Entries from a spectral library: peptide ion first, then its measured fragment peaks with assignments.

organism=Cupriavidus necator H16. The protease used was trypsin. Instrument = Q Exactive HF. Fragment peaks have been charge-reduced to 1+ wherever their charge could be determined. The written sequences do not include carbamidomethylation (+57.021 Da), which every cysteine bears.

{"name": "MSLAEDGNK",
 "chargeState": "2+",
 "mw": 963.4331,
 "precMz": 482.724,
 "m_z": [104.053, 106.336, 121.786, 125.979, 129.102, 130.087, 146.063, 147.112, 158.803, 169.061, 173.093, 173.127, 175.118, 191.085, 201.068, 201.087, 211.745, 212.634, 213.153, 219.080, 232.893, 316.536, 318.177, 633.281, 833.400],
 "relInt": [100, 9, 8, 10, 62, 17, 42, 14, 10, 11, 10, 13, 13, 36, 16, 11, 43, 10, 11, 24, 10, 11, 18, 24, 18],
 "ion": ["imm. M", "", "", "", "y1-H2O", "y1-NH3", "", "y1", "", "", "int. AE-CO", "", "", "a2", "b2-H2O", "int. AE", "", "", "", "b2", "", "", "y3", "y6", "y8"]}
Estimated confidence: secure, 98%